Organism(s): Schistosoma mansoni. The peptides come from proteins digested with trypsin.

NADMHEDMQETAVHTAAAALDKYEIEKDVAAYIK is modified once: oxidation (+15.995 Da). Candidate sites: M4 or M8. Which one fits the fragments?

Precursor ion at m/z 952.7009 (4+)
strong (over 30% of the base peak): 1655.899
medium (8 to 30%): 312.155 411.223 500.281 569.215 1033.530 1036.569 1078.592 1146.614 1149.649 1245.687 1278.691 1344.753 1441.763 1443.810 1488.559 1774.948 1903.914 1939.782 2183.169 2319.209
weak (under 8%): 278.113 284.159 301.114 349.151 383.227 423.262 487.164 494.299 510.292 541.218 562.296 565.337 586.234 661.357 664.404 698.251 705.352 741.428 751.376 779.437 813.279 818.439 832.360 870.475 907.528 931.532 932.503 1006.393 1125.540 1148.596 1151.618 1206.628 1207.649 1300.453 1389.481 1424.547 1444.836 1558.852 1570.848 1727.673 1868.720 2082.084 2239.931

M8 is the site: NADMHEDM(ox)QETAVHTAAAALDKYEIEKDVAAYIK. When tested against b5 at 569.215, b6 at 698.251 and b7 at 813.279, the placement at M8 holds and the placement at M4 does not.

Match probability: 0.99
Fragment assignments:
423.262 y3
494.299 y4
565.337 y5
664.404 y6
779.437 y7
907.528 y8
1036.569 y9
1149.649 y10
1278.691 y11
1441.763 y12
562.296 y14^3+
2082.084 y19
2183.169 y20
1245.687 y23^2+
301.114 b3
569.215 b5
698.251 b6
813.279 b7
1389.481 b12
1488.559 b13
1868.720 b17
1939.782 b18
1151.618 y21-18^2+
1300.453 b11-18
541.218 a5